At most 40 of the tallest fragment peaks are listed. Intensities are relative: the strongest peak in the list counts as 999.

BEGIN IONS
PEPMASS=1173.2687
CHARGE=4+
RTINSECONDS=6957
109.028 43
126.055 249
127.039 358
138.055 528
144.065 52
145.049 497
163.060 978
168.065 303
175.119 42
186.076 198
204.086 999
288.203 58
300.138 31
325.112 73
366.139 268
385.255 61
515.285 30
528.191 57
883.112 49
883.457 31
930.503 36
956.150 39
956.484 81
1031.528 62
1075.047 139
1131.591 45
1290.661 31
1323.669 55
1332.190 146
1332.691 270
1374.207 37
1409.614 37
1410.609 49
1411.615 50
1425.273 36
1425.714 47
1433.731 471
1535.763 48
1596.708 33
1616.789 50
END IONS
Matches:
1. TSVN[Glycan:HexNAc2Hex10]LSSDGQIIASQFMAYHKPLR (confidence 0.90)
Modified residues: an N-glycan of composition HexNAc2Hex10 on N4
Elemental formula: C193H313N35O96S
Calculated monoisotopic mass: 4689.0407 Da
Precursor mass error: +1.1 ppm
Backbone bonds with an ion: 8 of 23
From protein: NPC1-like intracellular cholesterol transporter 1 (Npc1l1, Q6T3U4)
Taxon: Mus musculus
Measured neutral mass: 4689.046 Da
Stretches of unproven order: T1-N4, S7-D8, G9-S14, Q15-K21
Explained peaks: {"y1": 175.119, "y2": 288.203, "y3": 385.255, "y10": 1290.661, "y16^2": 930.503, "y18^2": 1031.528, "y19^2": 1075.047, "y20^2": 1131.591, "b5": 515.285, "HexNAc fragment": 138.055, "HexNAc fragment": 144.065, "HexNAc-2H2O": 168.065, "HexNAc-H2O": 186.076, "HexNAc": 204.086, "HexHexNAc": 366.139, "Hex2HexNAc": 528.191, "Y1^3": 956.150, "Y0^2": 1332.190, "Y1^2": 1433.731, "Y1^3+i": 956.484, "Y0^2+i": 1332.691}

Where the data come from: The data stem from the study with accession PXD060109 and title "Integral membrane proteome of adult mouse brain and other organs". The analysed material came from Mus musculus. Recorded for this sample: genotype: wild type; material: intestine; extract: integral membrane fraction (carbonate-extracted); time: adult. Enzyme used for proteolysis: trypsin.